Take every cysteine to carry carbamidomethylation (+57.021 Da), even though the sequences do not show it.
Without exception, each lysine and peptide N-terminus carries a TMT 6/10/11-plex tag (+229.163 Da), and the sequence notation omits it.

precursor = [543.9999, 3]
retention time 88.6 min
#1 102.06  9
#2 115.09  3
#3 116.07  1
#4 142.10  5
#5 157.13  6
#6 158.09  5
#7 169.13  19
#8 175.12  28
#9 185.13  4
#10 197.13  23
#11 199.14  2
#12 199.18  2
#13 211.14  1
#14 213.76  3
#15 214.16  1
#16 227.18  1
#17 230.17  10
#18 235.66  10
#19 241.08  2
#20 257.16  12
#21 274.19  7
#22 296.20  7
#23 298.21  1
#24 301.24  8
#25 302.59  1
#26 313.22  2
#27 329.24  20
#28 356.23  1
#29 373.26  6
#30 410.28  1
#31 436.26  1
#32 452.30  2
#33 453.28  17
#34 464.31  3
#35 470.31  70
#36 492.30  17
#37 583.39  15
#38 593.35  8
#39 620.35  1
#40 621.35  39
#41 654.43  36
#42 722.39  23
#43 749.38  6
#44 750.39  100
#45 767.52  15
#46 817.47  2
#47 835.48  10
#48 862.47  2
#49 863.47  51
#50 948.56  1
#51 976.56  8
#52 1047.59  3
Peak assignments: 175.12: y1 +R, 274.19: y2 +V, 373.26: y3 +V, 470.31: y4 +P, 235.66: y4++, 583.39: y5 +I, 654.43: y6 +A, 767.52: y7 +L, 329.24: b1 +V, 492.30: b2 +Y, 621.35: b3 +E, 750.39: b4 +E, 863.47: b5 +L, 976.56: b6 +L, 1047.59: b7 +A, 158.09: y1-NH3, 257.16: y2-NH3, 356.23: y3-NH3, 452.30: y4-H2O, 453.28: y4-NH3, 301.24: a1, 464.31: a2, 593.35: a3, 722.39: a4, 835.48: a5, 948.56: a6, 157.13: int. LA-CO, 169.13: int. PV-CO, 185.13: int. LA, 197.13: int. PV, 199.14: int. VV, 199.18: int. LL-CO, 211.14: int. IP, 227.18: int. LL, 296.20: int. PVV, 298.21: int. LLA, 102.06: immonium E, 230.17: whole tag
ID: VYEELLAIPVVR
Match probability: 99%
Modifications: only the fixed ones
Molecular formula: C74[13C]4H129N16[15N]O20
Precursor mass error: +4.6 ppm
Intensity explained: 95%
Backbone bonds with an ion: 11 of 11
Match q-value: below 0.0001
Taxon: Mus musculus
Residues whose order the peaks leave open: none

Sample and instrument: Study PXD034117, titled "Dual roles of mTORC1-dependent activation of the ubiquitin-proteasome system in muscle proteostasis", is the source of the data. The sample was taken from Mus musculus. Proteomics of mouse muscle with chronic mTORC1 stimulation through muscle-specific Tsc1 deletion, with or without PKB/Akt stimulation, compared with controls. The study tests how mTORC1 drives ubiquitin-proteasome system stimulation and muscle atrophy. Conditions of this sample: material: skeletal muscle. Digestion was done with trypsin. Which instrument? Q Exactive HF.